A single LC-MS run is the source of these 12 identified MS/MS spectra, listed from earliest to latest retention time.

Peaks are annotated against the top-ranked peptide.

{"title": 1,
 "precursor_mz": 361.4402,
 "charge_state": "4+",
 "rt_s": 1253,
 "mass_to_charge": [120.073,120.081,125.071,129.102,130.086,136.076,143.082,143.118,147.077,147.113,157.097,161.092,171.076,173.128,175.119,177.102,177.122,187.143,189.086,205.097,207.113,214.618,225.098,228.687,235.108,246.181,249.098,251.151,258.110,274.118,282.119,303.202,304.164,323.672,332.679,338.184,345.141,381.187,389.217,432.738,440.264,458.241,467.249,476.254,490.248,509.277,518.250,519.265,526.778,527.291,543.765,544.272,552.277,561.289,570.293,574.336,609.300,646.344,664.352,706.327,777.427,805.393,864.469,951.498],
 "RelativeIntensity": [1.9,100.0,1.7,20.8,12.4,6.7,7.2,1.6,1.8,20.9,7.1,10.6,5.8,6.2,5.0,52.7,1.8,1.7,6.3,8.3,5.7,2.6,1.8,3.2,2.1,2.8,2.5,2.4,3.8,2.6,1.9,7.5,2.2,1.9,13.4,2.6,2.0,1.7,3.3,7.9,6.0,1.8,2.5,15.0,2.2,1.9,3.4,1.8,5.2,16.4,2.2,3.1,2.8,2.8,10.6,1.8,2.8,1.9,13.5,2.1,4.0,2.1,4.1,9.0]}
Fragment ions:
147.113 y1 +K
246.181 y2 +V
303.202 y3 +G
440.264 y4 +H
527.291 y5 +S
664.352 y6 +H
332.679 y6++
389.217 y7++ +L
864.469 y8 +S
432.738 y8++
951.498 y9 +S
476.254 y9++
526.778 y10++ +T
570.293 y11++ +S
157.097 b2 +VG
304.164 b3 +F
130.086 y1-NH3
509.277 y5-H2O
646.344 y6-H2O
323.672 y6-H2O++
467.249 y9-H2O++
561.289 y11-H2O++
129.102 a2
161.092 int(ST-CO)
171.076 int(ST-H2O)
177.102 int(GF-CO)
189.086 int(ST)
205.097 int(GF)
207.113 int(FS-CO)
225.098 int(HS)
235.108 int(FS)
251.151 int(LH)
282.119 int(SHG)
338.184 int(SLH)
381.187 int(SHGV)
120.081 immonium F
Peptide: VGFSTSSLHSHGVK (99%)

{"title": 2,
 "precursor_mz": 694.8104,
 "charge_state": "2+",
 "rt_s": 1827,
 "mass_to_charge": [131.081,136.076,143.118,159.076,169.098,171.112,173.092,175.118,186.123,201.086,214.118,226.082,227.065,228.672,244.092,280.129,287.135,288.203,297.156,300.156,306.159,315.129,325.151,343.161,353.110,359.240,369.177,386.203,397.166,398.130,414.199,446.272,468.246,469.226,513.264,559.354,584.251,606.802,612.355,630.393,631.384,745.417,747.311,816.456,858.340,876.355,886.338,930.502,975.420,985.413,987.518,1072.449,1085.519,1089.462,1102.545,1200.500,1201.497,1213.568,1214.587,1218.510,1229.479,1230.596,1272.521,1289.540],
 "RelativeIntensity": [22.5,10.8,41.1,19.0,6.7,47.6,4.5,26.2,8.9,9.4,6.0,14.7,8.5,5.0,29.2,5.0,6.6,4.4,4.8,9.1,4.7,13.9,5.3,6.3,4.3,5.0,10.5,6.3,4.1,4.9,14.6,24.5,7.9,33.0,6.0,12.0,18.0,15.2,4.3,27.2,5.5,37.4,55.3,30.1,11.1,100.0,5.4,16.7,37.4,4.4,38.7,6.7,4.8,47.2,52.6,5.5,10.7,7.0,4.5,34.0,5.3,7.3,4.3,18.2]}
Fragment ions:
175.118 y1 +R
306.159 y2 +M
469.226 y3 +Y
584.251 y4 +D
747.311 y5 +Y
876.355 y6 +E
975.420 y7 +V
1089.462 y8 +N
1218.510 y9 +E
1289.540 y10 +A
171.112 b2 +VA
300.156 b3 +E
414.199 b4 +N
513.264 b5 +V
858.340 y6-H2O
1072.449 y8-NH3
1200.500 y9-H2O
1201.497 y9-NH3
1272.521 y10-NH3
397.166 b4-NH3
143.118 a2
386.203 a4
173.092 int(AE-CO)
186.123 int(NV-CO)
201.086 int(AE)
214.118 int(NV)
226.082 int(EN-H2O)
244.092 int(EN)
315.129 int(AEN)
325.151 int(ENV-H2O)
343.161 int(ENV)
136.076 immonium Y
Peptide: VAENVEYDYMR (99%)

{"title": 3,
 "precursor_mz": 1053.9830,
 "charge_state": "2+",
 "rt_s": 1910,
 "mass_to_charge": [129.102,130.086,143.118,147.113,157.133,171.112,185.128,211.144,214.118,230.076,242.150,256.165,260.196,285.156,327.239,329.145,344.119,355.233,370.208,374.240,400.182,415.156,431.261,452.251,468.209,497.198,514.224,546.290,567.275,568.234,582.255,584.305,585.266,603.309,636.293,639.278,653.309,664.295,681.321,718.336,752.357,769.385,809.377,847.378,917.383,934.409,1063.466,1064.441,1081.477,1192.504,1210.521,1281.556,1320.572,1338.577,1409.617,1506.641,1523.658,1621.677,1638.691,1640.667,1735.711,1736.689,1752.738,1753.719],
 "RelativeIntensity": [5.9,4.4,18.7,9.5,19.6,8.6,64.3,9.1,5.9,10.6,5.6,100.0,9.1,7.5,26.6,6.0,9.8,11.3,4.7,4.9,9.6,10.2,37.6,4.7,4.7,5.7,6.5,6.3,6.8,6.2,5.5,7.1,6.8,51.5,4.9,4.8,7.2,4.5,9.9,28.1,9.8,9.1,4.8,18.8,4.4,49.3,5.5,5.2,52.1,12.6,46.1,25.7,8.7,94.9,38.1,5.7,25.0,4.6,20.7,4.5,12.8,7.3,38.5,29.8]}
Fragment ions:
147.113 y1 +K
260.196 y2 +L
374.240 y3 +N
431.261 y4 +G
546.290 y5 +D
603.309 y6 +G
718.336 y7 +D
847.378 y8 +E
934.409 y9 +S
1081.477 y10 +F
1210.521 y11 +E
1281.556 y12 +A
1338.577 y13 +G
1409.617 y14 +A
1523.658 y15 +N
1638.691 y16 +D
1752.738 y17 +N
185.128 b2 +LA
256.165 b3 +A
355.233 b4 +V
584.305 b6 +ND
769.385 b8 +NA
129.102 y1-H2O
130.086 y1-NH3
917.383 y9-NH3
1063.466 y10-H2O
1192.504 y11-H2O
1320.572 y13-H2O
1506.641 y15-NH3
1735.711 y17-NH3
452.251 b5-NH3
567.275 b6-NH3
681.321 b7-NH3
752.357 b8-NH3
809.377 b9-NH3
157.133 a2
327.239 a4
143.118 int(AV-CO)
171.112 int(AV)
214.118 int(VN)
230.076 int(ND)
242.150 int(AAV)
285.156 int(AVN)
329.145 int(VND)
344.119 int(NDN)
400.182 int(AVND)
415.156 int(NDNA)
Peptide: LAAVNDNAGAEFSEDGDGNLK (99%)

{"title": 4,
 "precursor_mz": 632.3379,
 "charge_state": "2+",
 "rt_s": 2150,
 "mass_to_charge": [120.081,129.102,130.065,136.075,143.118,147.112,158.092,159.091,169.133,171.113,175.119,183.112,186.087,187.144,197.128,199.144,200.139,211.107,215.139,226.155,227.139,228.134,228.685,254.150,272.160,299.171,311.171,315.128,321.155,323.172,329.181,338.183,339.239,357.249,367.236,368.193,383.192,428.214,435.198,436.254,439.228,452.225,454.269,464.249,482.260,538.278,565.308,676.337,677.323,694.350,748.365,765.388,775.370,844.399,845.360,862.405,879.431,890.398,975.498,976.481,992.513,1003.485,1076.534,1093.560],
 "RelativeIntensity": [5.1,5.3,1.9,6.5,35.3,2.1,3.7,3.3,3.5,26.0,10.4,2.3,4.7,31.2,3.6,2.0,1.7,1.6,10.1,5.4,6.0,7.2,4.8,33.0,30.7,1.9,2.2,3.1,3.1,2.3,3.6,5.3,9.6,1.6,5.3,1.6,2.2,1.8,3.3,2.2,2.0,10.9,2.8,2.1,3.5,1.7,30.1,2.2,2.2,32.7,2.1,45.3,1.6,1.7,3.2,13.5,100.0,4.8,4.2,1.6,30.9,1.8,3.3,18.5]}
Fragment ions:
175.119 y1 +R
338.183 y2 +Y
452.225 y3 +N
565.308 y4 +L
694.350 y5 +E
765.388 y6 +A
879.431 y7 +N
992.513 y8 +L
1093.560 y9 +T
171.113 b2 +GL
272.160 b3 +T
158.092 y1-NH3
321.155 y2-NH3
435.198 y3-NH3
676.337 y5-H2O
677.323 y5-NH3
748.365 y6-NH3
862.405 y7-NH3
1076.534 y9-NH3
538.278 y9-H2O++
254.150 b3-H2O
367.236 b4-H2O
482.260 b5-NH3
143.118 a2
186.087 int(NA)
187.144 int(LT-CO)
197.128 int(LT-H2O)
200.139 int(LN-CO)
215.139 int(LT)
228.134 int(LN)
299.171 int(LNA)
311.171 int(TLN-H2O)
315.128 int(NAE)
329.181 int(TLN)
428.214 int(LNAE)
136.075 immonium Y
Peptide: GLTLNAELNYR (99%)

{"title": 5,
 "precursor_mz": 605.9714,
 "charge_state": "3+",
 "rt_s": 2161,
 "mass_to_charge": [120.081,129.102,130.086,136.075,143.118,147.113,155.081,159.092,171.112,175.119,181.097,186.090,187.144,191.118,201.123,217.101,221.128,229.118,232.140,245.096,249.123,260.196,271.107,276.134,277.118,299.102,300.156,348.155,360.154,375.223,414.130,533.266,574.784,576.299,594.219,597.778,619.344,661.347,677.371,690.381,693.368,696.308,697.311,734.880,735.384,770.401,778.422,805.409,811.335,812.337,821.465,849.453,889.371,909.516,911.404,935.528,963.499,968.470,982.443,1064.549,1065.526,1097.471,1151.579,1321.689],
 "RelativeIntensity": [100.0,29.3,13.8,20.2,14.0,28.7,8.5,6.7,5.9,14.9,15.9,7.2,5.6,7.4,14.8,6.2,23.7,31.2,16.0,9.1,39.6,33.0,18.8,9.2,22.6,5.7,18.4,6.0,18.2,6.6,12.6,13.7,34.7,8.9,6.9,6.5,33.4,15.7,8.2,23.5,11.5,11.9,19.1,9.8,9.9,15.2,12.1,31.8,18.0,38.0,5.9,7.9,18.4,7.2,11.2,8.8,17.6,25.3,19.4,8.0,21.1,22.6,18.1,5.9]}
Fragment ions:
175.119 y1 +R
693.368 y5
821.465 y6 +K
1064.549 y8 +EN
1151.579 y9 +S
576.299 y9++
1321.689 y11 +GL
661.347 y11++
734.880 y12++ +F
770.401 y13++ +A
277.118 b2 +FE
348.155 b3 +A
249.123 a2
276.134 int(AFG)
120.081 immonium F
136.075 immonium Y
735.384 y12++ 13C
Peptide: FEAFGLSENKNQYLR (99%)

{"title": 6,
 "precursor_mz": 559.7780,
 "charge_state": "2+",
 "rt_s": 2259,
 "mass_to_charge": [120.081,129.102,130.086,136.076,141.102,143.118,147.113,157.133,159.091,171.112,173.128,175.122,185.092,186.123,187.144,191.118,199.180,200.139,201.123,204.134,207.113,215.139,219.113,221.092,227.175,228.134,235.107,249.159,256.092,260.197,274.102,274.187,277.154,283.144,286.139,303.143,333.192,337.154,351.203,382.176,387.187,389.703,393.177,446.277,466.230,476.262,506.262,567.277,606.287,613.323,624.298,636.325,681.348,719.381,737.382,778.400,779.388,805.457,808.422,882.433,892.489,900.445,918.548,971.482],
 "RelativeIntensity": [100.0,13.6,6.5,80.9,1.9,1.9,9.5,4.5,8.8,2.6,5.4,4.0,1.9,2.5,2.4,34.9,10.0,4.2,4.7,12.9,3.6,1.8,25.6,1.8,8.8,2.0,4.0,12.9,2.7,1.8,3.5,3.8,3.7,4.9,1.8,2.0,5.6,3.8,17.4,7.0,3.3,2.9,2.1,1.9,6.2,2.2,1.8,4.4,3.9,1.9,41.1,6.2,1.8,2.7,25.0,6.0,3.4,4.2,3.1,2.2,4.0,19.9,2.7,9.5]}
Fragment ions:
147.113 y1 +K
737.382 y7
900.445 y8 +Y
219.113 b2 +AF
382.176 b3 +Y
624.298 b5 +LE
129.102 y1-H2O
130.086 y1-NH3
882.433 y8-H2O
606.287 b5-H2O
191.118 a2
207.113 int(FS-CO)
235.107 int(FS)
249.159 int(YL-CO)
277.154 int(YL)
120.081 immonium F
136.076 immonium Y
Peptide: AFYLEGGFSK (90%)

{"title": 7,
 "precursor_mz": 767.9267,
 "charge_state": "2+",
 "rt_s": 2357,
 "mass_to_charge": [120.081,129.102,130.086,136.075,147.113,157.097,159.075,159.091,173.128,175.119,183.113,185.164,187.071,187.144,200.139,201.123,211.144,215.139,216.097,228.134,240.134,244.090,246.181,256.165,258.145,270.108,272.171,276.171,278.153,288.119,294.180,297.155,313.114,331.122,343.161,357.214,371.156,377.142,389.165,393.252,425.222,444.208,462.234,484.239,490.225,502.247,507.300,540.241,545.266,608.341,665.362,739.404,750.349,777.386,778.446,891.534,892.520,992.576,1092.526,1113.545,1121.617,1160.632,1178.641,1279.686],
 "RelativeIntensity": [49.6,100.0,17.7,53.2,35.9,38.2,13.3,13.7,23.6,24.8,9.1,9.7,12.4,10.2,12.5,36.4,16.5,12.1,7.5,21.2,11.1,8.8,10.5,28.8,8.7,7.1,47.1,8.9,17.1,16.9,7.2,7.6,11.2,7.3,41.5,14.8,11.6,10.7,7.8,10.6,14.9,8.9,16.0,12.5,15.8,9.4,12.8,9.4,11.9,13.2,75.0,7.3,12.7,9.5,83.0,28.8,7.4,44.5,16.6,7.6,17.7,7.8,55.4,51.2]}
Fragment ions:
147.113 y1 +K
246.181 y2 +V
393.252 y3 +F
507.300 y4 +N
608.341 y5 +T
665.362 y6 +G
778.446 y7 +I
891.534 y8 +I
992.576 y9 +T
1121.617 y10 +E
1178.641 y11 +G
1279.686 y12 +T
157.097 b2 +GV
256.165 b3 +V
357.214 b4 +T
130.086 y1-NH3
1160.632 y11-H2O
129.102 a2
159.075 int(TG)
173.128 int(VT-CO)
183.113 int(VT-H2O)
187.071 int(GE)
187.144 int(TI-CO)
201.123 int(VT)
215.139 int(TI)
216.097 int(TN)
240.134 int(VTG-H2O)
258.145 int(VTG)
270.108 int(TGE-H2O)
288.119 int(TGE)
389.165 int(TGET)
462.234 int(TNFV)
120.081 immonium F
Peptide: GVVTGETIIGTNFVK (99%)

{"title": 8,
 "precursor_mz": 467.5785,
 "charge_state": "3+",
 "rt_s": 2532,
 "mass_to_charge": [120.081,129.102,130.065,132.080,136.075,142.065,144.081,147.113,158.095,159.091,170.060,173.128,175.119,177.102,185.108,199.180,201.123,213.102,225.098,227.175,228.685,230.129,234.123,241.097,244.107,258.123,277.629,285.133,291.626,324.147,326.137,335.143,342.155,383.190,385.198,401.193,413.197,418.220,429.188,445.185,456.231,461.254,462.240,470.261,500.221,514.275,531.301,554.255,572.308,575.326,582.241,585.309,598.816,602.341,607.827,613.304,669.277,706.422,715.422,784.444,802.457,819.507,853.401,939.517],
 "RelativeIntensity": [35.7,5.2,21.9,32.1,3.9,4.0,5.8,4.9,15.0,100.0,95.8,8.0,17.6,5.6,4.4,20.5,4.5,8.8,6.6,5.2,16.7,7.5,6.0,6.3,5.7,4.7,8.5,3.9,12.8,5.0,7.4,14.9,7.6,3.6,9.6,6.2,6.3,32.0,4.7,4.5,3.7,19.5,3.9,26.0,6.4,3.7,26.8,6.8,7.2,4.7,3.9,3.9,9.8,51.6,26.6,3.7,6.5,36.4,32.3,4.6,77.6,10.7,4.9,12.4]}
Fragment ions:
175.119 y1 +R
418.220 y3 +GW
531.301 y4 +L
602.341 y5 +A
715.422 y6 +L
802.457 y7 +S
939.517 y8 +H
470.261 y8++
572.308 y10++ +GF
607.827 y11++ +A
258.123 b2 +WA
158.095 y1-NH3
401.193 y3-NH3
514.275 y4-NH3
585.309 y5-NH3
784.444 y7-H2O
461.254 y8-H2O++
598.816 y11-H2O++
230.129 a2
173.128 int(SL-CO)
201.123 int(SL)
225.098 int(HS)
244.107 int(GW)
285.133 int(FH)
342.155 int(GFH)
429.188 int(GFHS)
120.081 immonium F
159.091 immonium W
Peptide: WAGFHSLALGWR (99%)

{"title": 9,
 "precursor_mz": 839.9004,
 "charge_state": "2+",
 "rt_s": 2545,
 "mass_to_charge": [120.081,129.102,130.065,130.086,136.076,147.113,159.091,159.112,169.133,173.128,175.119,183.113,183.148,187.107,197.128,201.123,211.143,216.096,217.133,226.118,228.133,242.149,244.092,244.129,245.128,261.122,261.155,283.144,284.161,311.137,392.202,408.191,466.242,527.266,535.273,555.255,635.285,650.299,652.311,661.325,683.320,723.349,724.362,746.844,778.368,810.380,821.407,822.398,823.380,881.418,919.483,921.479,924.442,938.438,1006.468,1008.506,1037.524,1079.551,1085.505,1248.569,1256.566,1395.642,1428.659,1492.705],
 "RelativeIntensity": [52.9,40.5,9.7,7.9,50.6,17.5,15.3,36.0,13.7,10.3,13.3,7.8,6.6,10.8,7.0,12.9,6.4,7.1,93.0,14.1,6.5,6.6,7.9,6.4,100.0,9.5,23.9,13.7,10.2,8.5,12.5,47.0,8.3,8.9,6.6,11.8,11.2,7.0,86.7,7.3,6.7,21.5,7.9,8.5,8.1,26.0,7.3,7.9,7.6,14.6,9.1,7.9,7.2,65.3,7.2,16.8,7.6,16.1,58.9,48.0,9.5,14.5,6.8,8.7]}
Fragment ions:
147.113 y1 +K
261.155 y2 +N
555.255 y4 +YM
652.311 y5 +P
723.349 y6 +A
810.380 y7 +S
881.418 y8 +A
938.438 y9 +G
1085.505 y10 +F
1248.569 y11 +Y
1395.642 y12 +F
746.844 y13++ +P
187.107 b2 +SV
284.161 b3 +P
129.102 y1-H2O
130.086 y1-NH3
244.129 y2-NH3
635.285 y5-NH3
159.112 a2
169.133 int(VP-CO)
197.128 int(VP)
216.096 int(GAS)
217.133 int(PF-CO)
245.128 int(PF)
261.122 int(PY)
283.144 int(FY-CO)
311.137 int(FY)
408.191 int(PFY)
683.320 int(PFYFGA)
120.081 immonium F
136.076 immonium Y
Peptide: SVPFYFGASAPYMNK (99%)
Likely also present: INHTPGWIFPVSYEVENGETTK/3 at m/z 840.08, with b2 228.133, b4 466.242, y5 535.273, b8 919.483, y9 1006.468, y11 1256.566

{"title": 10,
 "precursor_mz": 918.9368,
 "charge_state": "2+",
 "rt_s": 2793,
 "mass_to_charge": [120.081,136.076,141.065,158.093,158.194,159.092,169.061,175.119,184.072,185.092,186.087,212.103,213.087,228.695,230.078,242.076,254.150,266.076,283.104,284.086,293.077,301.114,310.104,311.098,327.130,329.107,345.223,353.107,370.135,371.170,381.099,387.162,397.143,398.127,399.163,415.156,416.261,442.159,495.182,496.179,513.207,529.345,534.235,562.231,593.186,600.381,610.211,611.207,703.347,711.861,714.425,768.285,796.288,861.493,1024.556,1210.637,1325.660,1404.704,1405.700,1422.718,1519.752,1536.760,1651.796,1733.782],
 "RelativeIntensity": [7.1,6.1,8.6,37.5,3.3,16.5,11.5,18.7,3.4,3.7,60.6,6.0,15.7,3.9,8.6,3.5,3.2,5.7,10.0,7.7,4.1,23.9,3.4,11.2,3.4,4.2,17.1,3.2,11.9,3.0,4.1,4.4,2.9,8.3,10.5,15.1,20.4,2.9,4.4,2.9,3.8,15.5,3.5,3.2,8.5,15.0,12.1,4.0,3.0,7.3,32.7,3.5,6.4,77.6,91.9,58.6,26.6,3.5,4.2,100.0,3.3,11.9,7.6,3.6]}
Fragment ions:
175.119 y1 +R
345.223 y3 +GL
416.261 y4 +A
529.345 y5 +L
600.381 y6 +A
714.425 y7 +N
861.493 y8 +F
1024.556 y9 +Y
1210.637 y10 +W
1325.660 y11 +D
1422.718 y12 +P
711.861 y12++
1536.760 y13 +N
1651.796 y14 +D
186.087 b2 +NA
301.114 b3 +D
415.156 b4 +N
1404.704 y12-H2O
1405.700 y12-NH3
703.347 y12-NH3++
169.061 b2-NH3
283.104 b3-H2O
284.086 b3-NH3
397.143 b4-H2O
398.127 b4-NH3
495.182 b5-NH3
610.211 b6-NH3
796.288 b7-NH3
158.093 a2
387.162 a4
185.092 int(PD-CO)
212.103 int(NP)
213.087 int(PD)
230.078 int(DN)
327.130 int(DNP)
399.163 int(PDW)
442.159 int(DNPD)
513.207 int(NPDW)
562.231 int(PDWY)
120.081 immonium F
136.076 immonium Y
159.092 immonium W
Peptide: NADNPDWYFNALAGLR (99%)

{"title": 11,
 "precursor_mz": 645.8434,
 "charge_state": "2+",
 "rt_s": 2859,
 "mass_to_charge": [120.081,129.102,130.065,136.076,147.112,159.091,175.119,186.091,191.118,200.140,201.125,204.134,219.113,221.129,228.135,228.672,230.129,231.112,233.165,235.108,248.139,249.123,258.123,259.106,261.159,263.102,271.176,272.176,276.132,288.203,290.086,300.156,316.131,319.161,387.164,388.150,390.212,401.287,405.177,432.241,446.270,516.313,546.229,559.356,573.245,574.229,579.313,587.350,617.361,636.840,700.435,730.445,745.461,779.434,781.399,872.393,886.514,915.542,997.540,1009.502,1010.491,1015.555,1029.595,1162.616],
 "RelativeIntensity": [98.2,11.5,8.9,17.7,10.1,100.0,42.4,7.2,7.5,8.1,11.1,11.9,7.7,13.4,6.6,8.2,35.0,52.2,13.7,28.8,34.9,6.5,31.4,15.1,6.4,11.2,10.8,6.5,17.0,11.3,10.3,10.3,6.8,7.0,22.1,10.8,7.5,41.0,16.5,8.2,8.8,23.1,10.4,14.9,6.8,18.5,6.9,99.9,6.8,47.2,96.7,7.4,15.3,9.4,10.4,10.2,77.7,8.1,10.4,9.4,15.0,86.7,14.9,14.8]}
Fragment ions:
175.119 y1 +R
288.203 y2 +I
401.287 y3 +I
516.313 y4 +D
587.350 y5 +A
700.435 y6 +L
886.514 y7 +W
1015.555 y8 +E
1162.616 y9 +F
276.132 b2 +QF
405.177 b3 +E
271.176 y2-NH3
997.540 y8-H2O
258.123 b2-H2O
259.106 b2-NH3
387.164 b3-H2O
388.150 b3-NH3
573.245 b4-H2O
574.229 b4-NH3
872.393 b7-H2O
248.139 a2
636.840 prec-H2O++
300.156 int(LAD)
316.131 int(EW)
120.081 immonium F
159.091 immonium W
Peptide: QFEWLADIIR (99%)

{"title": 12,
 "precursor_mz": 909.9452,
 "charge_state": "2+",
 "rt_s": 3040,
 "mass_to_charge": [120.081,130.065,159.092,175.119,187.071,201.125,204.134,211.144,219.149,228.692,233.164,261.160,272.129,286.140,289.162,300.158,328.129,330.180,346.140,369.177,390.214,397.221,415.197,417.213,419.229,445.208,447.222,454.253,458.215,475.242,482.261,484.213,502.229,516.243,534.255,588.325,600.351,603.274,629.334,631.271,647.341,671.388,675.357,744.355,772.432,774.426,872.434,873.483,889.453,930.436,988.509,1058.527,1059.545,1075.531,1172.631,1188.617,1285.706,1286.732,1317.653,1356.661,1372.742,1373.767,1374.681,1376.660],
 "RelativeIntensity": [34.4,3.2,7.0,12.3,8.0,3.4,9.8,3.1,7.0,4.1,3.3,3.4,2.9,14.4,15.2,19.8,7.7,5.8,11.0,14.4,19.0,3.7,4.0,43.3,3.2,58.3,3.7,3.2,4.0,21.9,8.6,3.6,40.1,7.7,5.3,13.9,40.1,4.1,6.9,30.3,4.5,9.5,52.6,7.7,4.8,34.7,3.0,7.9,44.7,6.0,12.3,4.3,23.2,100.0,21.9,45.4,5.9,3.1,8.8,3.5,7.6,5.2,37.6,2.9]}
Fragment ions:
175.119 y1 +R
289.162 y2 +N
475.242 y3 +W
588.325 y4 +L
675.357 y5 +S
774.426 y6 +V
889.453 y7 +D
1075.531 y8 +W
1188.617 y9 +I
1317.653 y10 +E
1374.681 y11 +G
346.140 b3 +(pyro)-QSF
445.208 b4 +V
502.229 b5 +G
631.271 b6 +E
744.355 b7 +I
930.436 b8 +W
458.215 y3-NH3
872.434 y7-NH3
1356.661 y11-H2O
328.129 b3-H2O
417.213 a4
603.274 a6
187.071 int(GE)
201.125 int(SL)
286.140 int(VGE)
300.158 int(GEI)
415.197 int(IWD)
120.081 immonium F
159.092 immonium W
Peptide: (pyro)-QSFVGEIWDVSLWNR (99%)

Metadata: Proteolysis: trypsin. Precursors were fragmented using HCD; instrument: Q Exactive HF.